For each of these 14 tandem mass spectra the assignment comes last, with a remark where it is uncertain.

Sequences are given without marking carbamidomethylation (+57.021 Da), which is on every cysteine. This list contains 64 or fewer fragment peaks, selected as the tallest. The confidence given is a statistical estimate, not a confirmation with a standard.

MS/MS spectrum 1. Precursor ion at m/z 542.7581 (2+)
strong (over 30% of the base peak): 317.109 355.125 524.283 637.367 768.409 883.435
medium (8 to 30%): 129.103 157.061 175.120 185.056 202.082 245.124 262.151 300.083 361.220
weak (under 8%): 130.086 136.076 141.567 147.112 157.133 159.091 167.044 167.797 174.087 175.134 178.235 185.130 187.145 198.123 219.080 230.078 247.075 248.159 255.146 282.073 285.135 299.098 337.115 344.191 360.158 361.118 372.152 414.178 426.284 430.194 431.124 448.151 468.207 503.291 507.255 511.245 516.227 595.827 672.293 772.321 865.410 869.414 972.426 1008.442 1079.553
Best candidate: SNDMLYVSR
How sure: 99%
Next best: nothing close
Chemical formula: C45H73N13O16S; Monoisotopic mass: 1083.5019 Da; Cleavages seen: 7 of 8; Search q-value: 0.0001; Protein: Uncharacterized protein LOC113503217 isoform X1 (LOC113503217, A0A7E5WJJ8); Residues whose order the peaks leave open: S1-N2
Ions assigned: 175.120 = y1; 262.151 = y2; 361.220 = y3; 524.283 = y4; 637.367 = y5; 768.409 = y6; 883.435 = y7; 202.082 = b2; 317.109 = b3; 448.151 = b4; 245.124 = y2-NH3; 344.191 = y3-NH3; 507.255 = y4-NH3; 185.056 = b2-NH3; 299.098 = b3-H2O; 300.083 = b3-NH3; 431.124 = b4-NH3; 174.087 = a2; 219.080 = int DM-CO; 230.078 = int ND; 247.075 = int DM; 360.158 = int DML; 361.118 = int NDM; 136.076 = Imm-Y

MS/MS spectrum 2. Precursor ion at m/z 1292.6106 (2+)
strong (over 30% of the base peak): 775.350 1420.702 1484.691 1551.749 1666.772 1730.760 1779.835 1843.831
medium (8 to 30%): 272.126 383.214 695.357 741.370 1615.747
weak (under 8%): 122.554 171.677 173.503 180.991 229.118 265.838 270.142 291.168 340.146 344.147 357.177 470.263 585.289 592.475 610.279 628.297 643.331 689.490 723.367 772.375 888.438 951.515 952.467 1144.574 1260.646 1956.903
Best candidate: GVDLDQLLDMPNEQLMELM(ox)HAR
How sure: 90%
Next best: nothing close
Chemical formula: C108H178N30O37S3; Monoisotopic mass: 2583.2131 Da; Cleavages seen: 10 of 21; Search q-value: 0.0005; Protein: 40S ribosomal protein S15 (LOC118274406, Q962R4); Residues whose order the peaks leave open: G1-D3, L4-Q6, P11-E13, Q14-M16, L18-M19, H20-R22
Ions assigned: 383.214 = y3; 643.331 = y5; 772.375 = y6; 1144.574 = y9; 1484.691 = y12; 1615.747 = y13; 1730.760 = y14; 1843.831 = y15; 1956.903 = y16; 272.126 = b3; 628.297 = b6; 741.370 = b7; 1420.702 = y12-CH4SO; 1666.772 = y14-CH4SO; 610.279 = b6-H2O; 723.367 = b7-H2O; 952.467 = b9-NH3; 344.147 = int DLD; 357.177 = int LDQ; 470.263 = int LDQL

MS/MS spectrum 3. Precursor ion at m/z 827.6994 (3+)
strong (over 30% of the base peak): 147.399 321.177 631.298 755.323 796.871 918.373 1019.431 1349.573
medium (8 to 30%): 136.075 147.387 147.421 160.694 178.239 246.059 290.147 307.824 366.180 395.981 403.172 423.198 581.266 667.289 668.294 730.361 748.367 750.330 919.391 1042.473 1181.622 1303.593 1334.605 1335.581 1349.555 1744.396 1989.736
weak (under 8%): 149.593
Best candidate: DLHHQVDNTSSDITYSSMESSK
How sure: 99%
Next best: nothing close
Chemical formula: C101H157N29O42S; Monoisotopic mass: 2480.0762 Da; Cleavages seen: 12 of 21; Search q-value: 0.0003; Protein: Centromere-associated protein E-like isoform X1 (LOC113505257, A0A7E5WSC0); Residues whose order the peaks leave open: D1-H3, H4-Q5, N8-S10, S11-D12, M18-E19, S20-K22
Ions assigned: 321.177 = y3; 581.266 = y5; 668.294 = y6; 755.323 = y7; 918.373 = y8; 1019.431 = y9; 1334.605 = y12; 366.180 = b3; 631.298 = b5; 730.361 = b6; 423.198 = b7^2; 1349.573 = b12; 1042.473 = b9-H2O; 136.075 = Imm-Y

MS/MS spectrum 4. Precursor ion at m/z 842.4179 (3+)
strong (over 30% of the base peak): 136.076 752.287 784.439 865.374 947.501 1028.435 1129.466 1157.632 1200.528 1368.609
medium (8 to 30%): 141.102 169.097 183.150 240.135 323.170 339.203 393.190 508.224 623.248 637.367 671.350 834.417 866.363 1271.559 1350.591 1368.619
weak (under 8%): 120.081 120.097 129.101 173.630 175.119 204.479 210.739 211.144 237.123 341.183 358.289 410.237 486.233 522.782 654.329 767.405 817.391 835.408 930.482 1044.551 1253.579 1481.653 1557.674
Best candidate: IPLQANFYPLPAATYIEDDSMR
How sure: 98%
Next best: nothing close
Chemical formula: C115H173N27O35S; Monoisotopic mass: 2524.2308 Da; Cleavages seen: 15 of 21; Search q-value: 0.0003; Protein: Alpha-mannosidase (LOC113499077, A0A7E5W3N8); Residues whose order the peaks leave open: I1-P2, L3-N6, A13-T14, S20-M21
Ions assigned: 175.119 = y1; 393.190 = y3; 508.224 = y4; 623.248 = y5; 752.287 = y6; 865.374 = y7; 1028.435 = y8; 1200.528 = y10; 1271.559 = y11; 1368.609 = y12; 211.144 = b2; 637.367 = b6; 784.439 = b7; 947.501 = b8; 1044.551 = b9; 1157.632 = b10; 1350.591 = y12-H2O; 767.405 = b7-NH3; 930.482 = b8-NH3; 183.150 = a2; 141.102 = int PA-CO; 169.097 = int PA; 240.135 = int PAA; 339.203 = int PLQ; 341.183 = int PAAT; 410.237 = int PLQA; 671.350 = int PLQANF; 120.081 = Imm-F; 136.076 = Imm-Y

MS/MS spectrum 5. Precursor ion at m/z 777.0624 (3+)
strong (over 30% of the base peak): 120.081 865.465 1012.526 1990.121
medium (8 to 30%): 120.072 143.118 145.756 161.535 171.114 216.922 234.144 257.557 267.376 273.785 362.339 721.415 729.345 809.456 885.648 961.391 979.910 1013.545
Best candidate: AVSSLAQGLTSNGMFGSSSSLLSK
How sure: 60%
Next best: none of these - 40%
Ions assigned: 234.144 = y2; 721.415 = y7; 865.465 = y9; 1012.526 = y10; 171.114 = b2; 809.456 = b9-H2O; 143.118 = a2; 120.081 = Imm-F

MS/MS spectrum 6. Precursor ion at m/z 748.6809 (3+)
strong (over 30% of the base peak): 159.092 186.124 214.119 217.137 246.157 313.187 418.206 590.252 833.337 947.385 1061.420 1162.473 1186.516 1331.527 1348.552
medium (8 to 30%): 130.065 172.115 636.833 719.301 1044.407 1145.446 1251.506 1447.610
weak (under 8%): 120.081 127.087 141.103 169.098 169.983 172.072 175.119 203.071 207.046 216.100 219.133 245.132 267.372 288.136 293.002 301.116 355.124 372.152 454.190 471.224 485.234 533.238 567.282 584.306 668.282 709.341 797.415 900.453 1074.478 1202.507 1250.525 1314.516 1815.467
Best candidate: NVVIGNEAVWTNNNEGDGDAR
How sure: 99%
Next best: nothing close
Chemical formula: C92H142N30O36; Monoisotopic mass: 2243.0203 Da; Cleavages seen: 14 of 20; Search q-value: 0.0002; Protein: Secernin-3 (LOC113495543, A0A7E5VP53); Residues whose order the peaks leave open: N1-V2, I4-A8, G18-D19
Ions assigned: 175.119 = y1; 246.157 = y2; 418.206 = y4; 533.238 = y5; 590.252 = y6; 719.301 = y7; 833.337 = y8; 947.385 = y9; 1061.420 = y10; 1162.473 = y11; 1348.552 = y12; 1447.610 = y13; 214.119 = b2; 313.187 = b3; 797.415 = b8; 1044.407 = y10-NH3; 1145.446 = y11-NH3; 1331.527 = y12-NH3; 186.124 = a2; 172.072 = int GN; 216.100 = int TN; 288.136 = int WT; 301.116 = int GNE; 372.152 = int GNEA; 159.092 = Imm-W

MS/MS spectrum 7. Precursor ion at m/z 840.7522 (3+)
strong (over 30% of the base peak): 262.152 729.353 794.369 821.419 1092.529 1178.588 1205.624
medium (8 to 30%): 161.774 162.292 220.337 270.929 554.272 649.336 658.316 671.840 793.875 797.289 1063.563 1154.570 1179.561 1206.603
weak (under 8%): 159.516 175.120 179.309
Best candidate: RTYEVLNSELHDELPALYDSR
How sure: 90%
Next best: nothing close
Chemical formula: C110H170N30O38; Monoisotopic mass: 2519.2292 Da; Cleavages seen: 9 of 20; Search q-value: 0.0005; Residues whose order the peaks leave open: R1-V5, L6-E9, P15-D19
Ions assigned: 175.120 = y1; 262.152 = y2; 821.419 = y7; 1178.588 = y10; 658.316 = y11^2; 649.336 = b5; 1092.529 = b9; 1205.624 = b10; 671.840 = b11^2; 729.353 = b12^2; 793.875 = b13^2

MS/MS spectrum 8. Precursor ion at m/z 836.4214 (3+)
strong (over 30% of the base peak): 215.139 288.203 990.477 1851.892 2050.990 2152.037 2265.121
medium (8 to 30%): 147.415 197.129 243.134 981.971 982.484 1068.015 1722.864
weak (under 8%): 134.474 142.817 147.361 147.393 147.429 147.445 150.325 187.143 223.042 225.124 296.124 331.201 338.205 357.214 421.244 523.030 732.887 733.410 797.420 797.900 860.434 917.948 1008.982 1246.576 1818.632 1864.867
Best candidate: ELLTAQEEEAQNLRDINHDLR
How sure: 90%
Next best: nothing close
Chemical formula: C104H171N33O39; Monoisotopic mass: 2506.2412 Da; Cleavages seen: 8 of 20; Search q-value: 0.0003; Protein: Transforming acidic coiled-coil-containing protein 3-like (LOC113498927, A0A7E5W2Z6); Residues whose order the peaks leave open: E1-L2, A10-D19, L20-R21
Ions assigned: 288.203 = y2; 732.887 = y12^2; 1722.864 = y14; 1851.892 = y15; 990.477 = y16^2; 2050.990 = y17; 2152.037 = y18; 2265.121 = y19; 243.134 = b2; 981.971 = y16-NH3^2; 1068.015 = y18-NH3^2; 225.124 = b2-H2O; 338.205 = b3-H2O; 215.139 = a2

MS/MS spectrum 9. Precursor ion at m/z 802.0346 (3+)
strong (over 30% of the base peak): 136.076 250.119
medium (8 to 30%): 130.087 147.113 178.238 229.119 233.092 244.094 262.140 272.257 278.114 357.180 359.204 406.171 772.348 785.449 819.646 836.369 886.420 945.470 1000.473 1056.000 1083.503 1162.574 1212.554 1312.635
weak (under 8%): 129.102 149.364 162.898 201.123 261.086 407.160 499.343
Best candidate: NYQDLVEETTEHQNVDNIDK
How sure: 90%
Next best: nothing close
Chemical formula: C100H154N28O41; Monoisotopic mass: 2403.0826 Da; Cleavages seen: 7 of 19; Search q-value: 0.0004; Protein: non-specific serine/threonine protein kinase (LOC113494260, A0A7E5VJ51); Residues whose order the peaks leave open: N1-Y2, D4-V6, E7-T9, T10-H12, Q13-I18
Ions assigned: 147.113 = y1; 262.140 = y2; 945.470 = y8; 1312.635 = y11; 836.369 = y14^2; 278.114 = b2; 406.171 = b3; 129.102 = y1-H2O; 130.087 = y1-NH3; 261.086 = b2-NH3; 250.119 = a2; 201.123 = int DL-CO; 229.119 = int DL; 244.094 = int QD; 357.180 = int QDL; 407.160 = int YQD; 136.076 = Imm-Y

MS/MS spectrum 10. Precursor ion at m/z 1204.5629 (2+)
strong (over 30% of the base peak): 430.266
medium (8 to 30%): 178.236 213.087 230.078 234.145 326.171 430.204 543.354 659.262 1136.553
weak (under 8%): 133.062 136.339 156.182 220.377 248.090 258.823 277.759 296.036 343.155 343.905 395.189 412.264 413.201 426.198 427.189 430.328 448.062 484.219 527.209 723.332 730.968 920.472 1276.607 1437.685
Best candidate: AMPDLSLDESNVTDFDDIPVSK
How sure: 60%
Next best: none of these - 40%
Ions assigned: 234.145 = y2; 430.266 = y4; 543.354 = y5; 920.472 = y8; 1136.553 = y10; 326.171 = int PDL; 413.201 = int PDLS

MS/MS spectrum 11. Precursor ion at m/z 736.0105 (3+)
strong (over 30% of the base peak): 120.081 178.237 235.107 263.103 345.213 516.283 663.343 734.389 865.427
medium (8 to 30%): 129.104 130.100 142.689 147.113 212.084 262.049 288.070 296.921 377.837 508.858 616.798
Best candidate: DFAGPYFVSEDLMAFGNPTK
How sure: 90%
Next best: nothing close
Chemical formula: C102H144N22O31S; Monoisotopic mass: 2205.0089 Da; Cleavages seen: 7 of 19; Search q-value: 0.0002; Residues whose order the peaks leave open: D1-F2, A3-L12, G16-N17, P18-T19
Ions assigned: 147.113 = y1; 345.213 = y3; 516.283 = y5; 663.343 = y6; 734.389 = y7; 865.427 = y8; 263.103 = b2; 129.104 = y1-H2O; 235.107 = a2; 120.081 = Imm-F

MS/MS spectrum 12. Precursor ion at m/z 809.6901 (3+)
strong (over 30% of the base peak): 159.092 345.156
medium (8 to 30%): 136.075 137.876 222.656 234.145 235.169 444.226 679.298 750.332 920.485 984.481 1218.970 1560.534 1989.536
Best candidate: TGWVLCDINECESIAGHM(ox)YR
How sure: 60%
Next best: none of these - 40%
Ions assigned: 679.298 = y5; 750.332 = y6; 345.156 = b3; 444.226 = b4; 136.075 = Imm-Y; 159.092 = Imm-W

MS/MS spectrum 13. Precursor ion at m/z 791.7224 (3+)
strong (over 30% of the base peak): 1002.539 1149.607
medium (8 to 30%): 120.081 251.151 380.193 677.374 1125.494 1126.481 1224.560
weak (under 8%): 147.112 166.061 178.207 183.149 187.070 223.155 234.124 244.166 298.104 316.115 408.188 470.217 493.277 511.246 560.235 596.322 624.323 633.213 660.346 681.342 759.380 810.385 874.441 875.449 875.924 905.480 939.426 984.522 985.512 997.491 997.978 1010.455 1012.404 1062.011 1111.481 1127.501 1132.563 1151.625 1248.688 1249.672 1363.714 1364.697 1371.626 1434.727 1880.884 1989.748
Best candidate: LHELMGEEADVFPIDNRYPK
How sure: 99%
Next best: nothing close
Chemical formula: C106H161N27O33S; Monoisotopic mass: 2372.1471 Da; Cleavages seen: 15 of 19; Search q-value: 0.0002; Protein: Myosin heavy chain 95F isoform X1 (LOC113500466, A0A7E5W9C5); Residues whose order the peaks leave open: L1-H2, I14-D15, N16-Y18
Ions assigned: 147.112 = y1; 244.166 = y2; 677.374 = y5; 905.480 = y7; 1002.539 = y8; 1149.607 = y9; 1248.688 = y10; 1363.714 = y11; 1434.727 = y12; 1880.884 = y16; 997.491 = y17^2; 1062.011 = y18^2; 251.151 = b2; 380.193 = b3; 493.277 = b4; 624.323 = b5; 681.342 = b6; 810.385 = b7; 939.426 = b8; 470.217 = b8^2; 1010.455 = b9; 1125.494 = b10; 1224.560 = b11; 1371.626 = b12; 660.346 = y5-NH3; 984.522 = y8-H2O; 985.512 = y8-NH3; 223.155 = a2; 596.322 = a5; 187.070 = int GE; 298.104 = int GEE-H2O; 316.115 = int GEE; 759.380 = int PIDNRY; 120.081 = Imm-F

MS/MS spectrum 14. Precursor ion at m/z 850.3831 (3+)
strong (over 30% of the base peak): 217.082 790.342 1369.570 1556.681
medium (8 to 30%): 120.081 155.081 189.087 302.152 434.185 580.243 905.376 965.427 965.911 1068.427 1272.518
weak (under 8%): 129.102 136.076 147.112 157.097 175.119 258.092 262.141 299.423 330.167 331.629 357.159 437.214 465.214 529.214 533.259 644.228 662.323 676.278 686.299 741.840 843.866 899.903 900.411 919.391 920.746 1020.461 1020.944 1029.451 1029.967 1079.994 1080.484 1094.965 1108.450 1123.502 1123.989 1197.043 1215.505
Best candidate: GVFSTQMIEPYQNNYDSERDR
How sure: 90%
Next best: nothing close
Chemical formula: C108H161N31O39S; Monoisotopic mass: 2548.1289 Da; Cleavages seen: 9 of 20; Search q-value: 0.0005; Protein: Caspase Dronc (LOC113504482, A0A2H4WW93); Residues whose order the peaks leave open: G1-V2, I8-E9, P10-D16, S17-D20
Ions assigned: 175.119 = y1; 662.323 = y5; 1556.681 = y12; 899.903 = y14^2; 965.427 = y15^2; 1029.451 = y16^2; 1079.994 = y17^2; 1123.502 = y18^2; 1197.043 = y19^2; 157.097 = b2; 1020.461 = y16-H2O^2; 1020.944 = y16-NH3^2; 129.102 = a2; 120.081 = Imm-F; 136.076 = Imm-Y; 900.411 = y14^2+i

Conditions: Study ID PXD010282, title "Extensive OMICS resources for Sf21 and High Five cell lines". The study covers Spodoptera frugiperda and Trichoplusia ni. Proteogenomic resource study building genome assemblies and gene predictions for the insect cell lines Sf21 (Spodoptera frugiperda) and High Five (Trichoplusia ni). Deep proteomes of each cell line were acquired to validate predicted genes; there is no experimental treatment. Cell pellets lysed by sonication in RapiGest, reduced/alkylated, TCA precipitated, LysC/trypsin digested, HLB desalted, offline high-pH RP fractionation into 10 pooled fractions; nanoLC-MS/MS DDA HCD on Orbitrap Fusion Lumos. The digest was prepared with trypsin. Note that fragments of known charge are reported as if singly charged.